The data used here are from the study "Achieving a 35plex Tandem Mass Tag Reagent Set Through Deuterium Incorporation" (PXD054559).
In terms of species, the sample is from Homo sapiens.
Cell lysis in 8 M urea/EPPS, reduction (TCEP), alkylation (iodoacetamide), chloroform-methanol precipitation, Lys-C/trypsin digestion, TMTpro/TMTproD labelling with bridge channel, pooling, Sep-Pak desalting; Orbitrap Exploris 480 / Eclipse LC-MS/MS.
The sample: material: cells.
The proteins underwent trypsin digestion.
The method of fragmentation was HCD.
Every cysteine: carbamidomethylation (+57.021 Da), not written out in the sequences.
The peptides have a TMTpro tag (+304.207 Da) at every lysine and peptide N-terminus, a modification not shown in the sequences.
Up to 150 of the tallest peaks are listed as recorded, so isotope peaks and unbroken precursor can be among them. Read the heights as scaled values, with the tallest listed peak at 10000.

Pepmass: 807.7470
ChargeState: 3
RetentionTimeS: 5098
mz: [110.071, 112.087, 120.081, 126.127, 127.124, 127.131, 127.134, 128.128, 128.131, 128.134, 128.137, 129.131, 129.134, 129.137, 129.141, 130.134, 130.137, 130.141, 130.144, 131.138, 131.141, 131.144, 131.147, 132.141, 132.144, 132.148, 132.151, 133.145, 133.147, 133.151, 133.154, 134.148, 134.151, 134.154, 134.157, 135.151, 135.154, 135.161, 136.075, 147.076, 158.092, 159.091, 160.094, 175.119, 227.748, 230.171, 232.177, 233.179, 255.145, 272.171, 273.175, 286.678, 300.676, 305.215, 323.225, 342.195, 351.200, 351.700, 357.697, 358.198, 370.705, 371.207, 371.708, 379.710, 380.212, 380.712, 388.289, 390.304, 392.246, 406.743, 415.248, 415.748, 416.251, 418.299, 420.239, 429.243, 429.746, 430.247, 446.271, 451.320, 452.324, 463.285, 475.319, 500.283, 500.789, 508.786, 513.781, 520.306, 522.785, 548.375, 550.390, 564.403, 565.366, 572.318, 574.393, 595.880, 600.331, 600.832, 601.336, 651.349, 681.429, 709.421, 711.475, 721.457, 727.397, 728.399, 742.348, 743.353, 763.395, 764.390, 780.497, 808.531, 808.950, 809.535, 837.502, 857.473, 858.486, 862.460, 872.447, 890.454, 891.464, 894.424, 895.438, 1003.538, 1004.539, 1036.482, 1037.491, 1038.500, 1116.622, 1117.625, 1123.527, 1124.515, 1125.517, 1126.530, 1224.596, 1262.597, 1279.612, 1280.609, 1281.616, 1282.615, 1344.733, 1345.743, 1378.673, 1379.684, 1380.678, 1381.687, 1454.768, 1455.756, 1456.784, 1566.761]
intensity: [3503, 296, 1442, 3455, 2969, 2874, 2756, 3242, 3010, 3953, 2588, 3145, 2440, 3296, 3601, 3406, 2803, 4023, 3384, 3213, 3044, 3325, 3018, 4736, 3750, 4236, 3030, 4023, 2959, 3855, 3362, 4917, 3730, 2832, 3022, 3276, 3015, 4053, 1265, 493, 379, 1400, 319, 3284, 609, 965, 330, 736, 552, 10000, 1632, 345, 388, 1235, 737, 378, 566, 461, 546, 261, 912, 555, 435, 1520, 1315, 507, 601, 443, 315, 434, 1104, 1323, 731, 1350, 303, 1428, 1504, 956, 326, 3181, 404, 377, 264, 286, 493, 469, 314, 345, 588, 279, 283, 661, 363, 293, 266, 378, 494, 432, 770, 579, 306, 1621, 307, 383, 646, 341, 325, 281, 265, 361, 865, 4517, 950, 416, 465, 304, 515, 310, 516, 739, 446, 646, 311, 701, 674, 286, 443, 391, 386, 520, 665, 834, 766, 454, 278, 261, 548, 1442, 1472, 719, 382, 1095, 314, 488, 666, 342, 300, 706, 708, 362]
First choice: GTHTGVWVGVSGSETSEALSR - near certain, 99%
Molecular formula: C97[13C]7H166N28[15N]2O36
Calculated mass: 2420.2257 Da
Matched intensity: 69%
Bonds covered: 12 of 20
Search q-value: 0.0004
Protein: Fatty acid synthase (FASN, P49327)
Species: Homo sapiens
Observed mass: 2420.219 Da
What each peak is:
y1: 175.119
y4: 446.271
y7: 763.395
y10: 1036.482
y11: 1123.527
y13: 1279.612
y14: 1378.673
b2: 463.285
b3: 600.331
b3 2+: 300.676
b4 2+: 351.200
b5 2+: 379.710
b6: 857.473
b6 2+: 429.243
y1-NH3: 158.092
y13-NH3: 1262.597
b4-H2O 2+: 342.195
b5-H2O 2+: 370.705
b6-H2O 2+: 420.239
immonium H: 110.071
immonium R-NH3: 112.087
immonium W: 159.091
cleaved tag: 305.215
reporter ion: 126.127
reporter ion: 127.124
reporter ion: 127.131
reporter ion: 127.134
reporter ion: 128.128
reporter ion: 128.131
reporter ion: 128.134
reporter ion: 128.137
reporter ion: 129.131
reporter ion: 129.134
reporter ion: 129.137
reporter ion: 129.141
reporter ion: 130.134
reporter ion: 130.137
reporter ion: 130.141
reporter ion: 130.144
reporter ion: 131.138
reporter ion: 131.141
reporter ion: 131.144
reporter ion: 131.147
reporter ion: 132.141
reporter ion: 132.144
reporter ion: 132.148
reporter ion: 132.151
reporter ion: 133.145
reporter ion: 133.147
reporter ion: 133.151
reporter ion: 133.154
reporter ion: 134.148
reporter ion: 134.151
reporter ion: 134.154
reporter ion: 134.157
reporter ion: 135.151
reporter ion: 135.154
reporter ion: 135.161
immonium W isotope: 160.094
b4 2+ isotope: 351.700
b5-H2O 2+ isotope: 371.207
b5-H2O 2+ 2nd isotope: 371.708
b5 2+ isotope: 380.212
b5 2+ 2nd isotope: 380.712
b6 2+ isotope: 429.746
b6 2+ 2nd isotope: 430.247
y14 isotope: 1379.684
y14 2nd isotope: 1380.678
y14 3rd isotope: 1381.687